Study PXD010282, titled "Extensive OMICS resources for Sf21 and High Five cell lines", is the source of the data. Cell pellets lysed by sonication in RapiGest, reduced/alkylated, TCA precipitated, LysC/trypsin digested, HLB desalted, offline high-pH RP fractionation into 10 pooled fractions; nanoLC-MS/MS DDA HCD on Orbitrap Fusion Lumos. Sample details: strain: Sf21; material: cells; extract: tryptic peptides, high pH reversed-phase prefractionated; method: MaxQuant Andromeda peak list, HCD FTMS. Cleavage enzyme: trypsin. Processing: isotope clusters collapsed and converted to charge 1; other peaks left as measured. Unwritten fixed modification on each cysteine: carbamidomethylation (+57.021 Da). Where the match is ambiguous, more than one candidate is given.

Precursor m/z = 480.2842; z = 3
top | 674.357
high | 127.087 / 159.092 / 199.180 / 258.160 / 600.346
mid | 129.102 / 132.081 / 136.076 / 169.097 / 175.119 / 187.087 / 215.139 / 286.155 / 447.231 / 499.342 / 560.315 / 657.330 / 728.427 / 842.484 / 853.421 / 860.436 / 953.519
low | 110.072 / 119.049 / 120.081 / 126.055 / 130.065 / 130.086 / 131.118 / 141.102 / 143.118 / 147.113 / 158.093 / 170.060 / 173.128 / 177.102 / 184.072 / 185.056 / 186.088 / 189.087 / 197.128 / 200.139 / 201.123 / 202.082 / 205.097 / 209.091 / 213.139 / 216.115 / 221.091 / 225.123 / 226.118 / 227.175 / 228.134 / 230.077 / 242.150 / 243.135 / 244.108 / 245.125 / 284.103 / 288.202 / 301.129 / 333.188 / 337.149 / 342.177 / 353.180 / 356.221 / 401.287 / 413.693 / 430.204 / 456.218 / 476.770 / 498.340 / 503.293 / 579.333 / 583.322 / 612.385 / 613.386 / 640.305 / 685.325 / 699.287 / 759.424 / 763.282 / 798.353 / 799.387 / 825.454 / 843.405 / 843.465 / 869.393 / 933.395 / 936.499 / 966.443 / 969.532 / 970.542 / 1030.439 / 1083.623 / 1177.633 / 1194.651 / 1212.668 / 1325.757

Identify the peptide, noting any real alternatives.
LLELQNKPTNIR - 0.99

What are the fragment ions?
m/z 158.093: y1-NH3
m/z 175.119: y1
m/z 199.180: a2
m/z 227.175: b2
m/z 288.202: y2
m/z 356.221: b3
m/z 476.770: y8-H2O^2+
m/z 503.293: y4
m/z 583.322: y5-NH3
m/z 600.346: y5
m/z 825.454: y7-NH3
m/z 842.484: y7
m/z 953.519: y8-NH3
m/z 970.542: y8
m/z 1083.623: y9
m/z 1194.651: y10-H2O
m/z 1212.668: y10
m/z 1325.757: y11

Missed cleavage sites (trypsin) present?
None were missed.